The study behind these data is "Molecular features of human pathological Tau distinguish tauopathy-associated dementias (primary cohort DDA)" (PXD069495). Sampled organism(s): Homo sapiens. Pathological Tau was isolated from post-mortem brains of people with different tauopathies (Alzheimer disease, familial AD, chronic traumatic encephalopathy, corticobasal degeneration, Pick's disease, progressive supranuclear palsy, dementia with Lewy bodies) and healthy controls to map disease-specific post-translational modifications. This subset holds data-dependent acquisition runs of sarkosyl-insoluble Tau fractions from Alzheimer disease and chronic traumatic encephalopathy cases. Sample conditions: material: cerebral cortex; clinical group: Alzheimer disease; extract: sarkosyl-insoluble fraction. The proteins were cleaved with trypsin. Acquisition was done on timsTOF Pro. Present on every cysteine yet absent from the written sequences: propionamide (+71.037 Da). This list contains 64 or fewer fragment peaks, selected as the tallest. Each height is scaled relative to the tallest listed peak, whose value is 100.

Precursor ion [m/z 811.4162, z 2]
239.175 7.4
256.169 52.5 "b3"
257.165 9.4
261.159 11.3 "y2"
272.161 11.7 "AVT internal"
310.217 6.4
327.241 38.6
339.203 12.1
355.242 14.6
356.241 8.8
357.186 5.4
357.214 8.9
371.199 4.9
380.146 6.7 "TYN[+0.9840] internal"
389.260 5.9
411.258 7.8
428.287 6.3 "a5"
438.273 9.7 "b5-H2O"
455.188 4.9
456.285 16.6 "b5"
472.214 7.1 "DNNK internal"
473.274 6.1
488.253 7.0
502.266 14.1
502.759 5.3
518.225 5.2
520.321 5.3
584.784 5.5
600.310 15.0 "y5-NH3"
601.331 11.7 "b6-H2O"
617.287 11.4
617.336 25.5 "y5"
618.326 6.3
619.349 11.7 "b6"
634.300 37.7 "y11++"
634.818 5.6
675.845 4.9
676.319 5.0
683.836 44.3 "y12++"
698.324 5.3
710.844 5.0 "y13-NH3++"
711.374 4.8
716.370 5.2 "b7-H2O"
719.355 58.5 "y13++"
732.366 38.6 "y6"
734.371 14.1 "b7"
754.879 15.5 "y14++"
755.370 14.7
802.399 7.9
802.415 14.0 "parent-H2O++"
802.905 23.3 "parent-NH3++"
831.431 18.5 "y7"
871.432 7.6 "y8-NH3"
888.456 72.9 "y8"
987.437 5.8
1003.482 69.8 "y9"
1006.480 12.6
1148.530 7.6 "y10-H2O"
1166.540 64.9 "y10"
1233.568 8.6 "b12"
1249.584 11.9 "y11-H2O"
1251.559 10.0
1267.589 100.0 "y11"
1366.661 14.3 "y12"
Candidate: LAAVTYN[+0.9840]GVDNNKNK
Match confidence: 0.99
Formula: C69H112N20O25; Calculated monoisotopic mass: 1620.8107 Da; Precursor error: +4.4 ppm; Intensity explained: 75%; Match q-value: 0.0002; Source protein: Septin-7 (SEPTIN7, Q16181); Species: Homo sapiens; Observed mass: 1620.818 Da; Residues whose order the peaks leave open: N14-K15